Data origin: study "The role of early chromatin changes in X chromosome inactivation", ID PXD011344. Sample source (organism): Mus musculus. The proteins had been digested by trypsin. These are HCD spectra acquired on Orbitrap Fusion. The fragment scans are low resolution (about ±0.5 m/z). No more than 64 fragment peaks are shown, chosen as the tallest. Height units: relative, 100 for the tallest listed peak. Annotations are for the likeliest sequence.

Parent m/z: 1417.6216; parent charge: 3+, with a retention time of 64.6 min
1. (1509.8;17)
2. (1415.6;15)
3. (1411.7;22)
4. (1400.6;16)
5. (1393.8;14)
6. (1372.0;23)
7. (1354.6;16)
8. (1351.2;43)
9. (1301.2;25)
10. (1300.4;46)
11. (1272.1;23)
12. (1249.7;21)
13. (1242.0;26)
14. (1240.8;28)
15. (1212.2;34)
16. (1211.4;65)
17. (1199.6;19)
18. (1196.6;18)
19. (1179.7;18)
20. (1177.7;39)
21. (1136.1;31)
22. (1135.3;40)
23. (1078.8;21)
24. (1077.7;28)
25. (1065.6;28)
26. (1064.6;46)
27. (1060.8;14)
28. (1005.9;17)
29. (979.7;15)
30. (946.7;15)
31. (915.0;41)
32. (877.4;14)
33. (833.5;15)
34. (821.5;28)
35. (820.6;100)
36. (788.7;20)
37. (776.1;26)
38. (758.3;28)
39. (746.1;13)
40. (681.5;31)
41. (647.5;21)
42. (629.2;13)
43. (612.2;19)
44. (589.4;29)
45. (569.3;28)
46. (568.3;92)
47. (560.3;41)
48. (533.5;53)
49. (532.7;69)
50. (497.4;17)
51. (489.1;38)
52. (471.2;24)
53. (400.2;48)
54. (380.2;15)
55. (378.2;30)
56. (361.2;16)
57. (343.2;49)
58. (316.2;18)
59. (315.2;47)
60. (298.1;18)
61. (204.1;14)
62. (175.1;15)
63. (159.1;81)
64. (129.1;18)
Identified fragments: 400.2 is y4; 471.2 is y5; 568.3 is y6; 681.5 is y7; 1064.6 is y11; 1177.7 is y12; 589.4 is y12 2+; 776.1 is y15 2+; 1077.7 is y20 2+; 1135.3 is y21 2+; 1249.7 is y23 2+; 1300.4 is y24 2+; 361.2 is b3; 489.1 is b4; 560.3 is b5; 877.4 is b8; 343.2 is b3-H2O; 629.2 is b6-H2O; 758.3 is b7-H2O; 175.1 is y1 or b2; 833.5 is y16 2+ or y23 3+; 1415.6 is b25 2+ or y26 2+; 1411.7 is p-H2O 3+; 159.1 is immonium W; 569.3 is y6 M+1; 1065.6 is y11 M+1
Sequence: SSWQASETEDLSTETTTQDEDEDDEEDLPGTKLPAPAGR
Confidence in the match: 99%
Formula: C174H268N46O78
Calculated mass: 4249.8419 Da
Explained intensity: 46%
Bond coverage: 15 of 38
Protein match: Protein ITPRID2 (Itprid2, Q922B9)
Location: 30-68
Taxon: Mus musculus
Neutral mass: 4249.843 Da
Residues whose order the peaks leave open: S1-W3, S6-T8, E9-T15, T17-Q18, E20-D24, E25-D27, P29-K32, P36-R39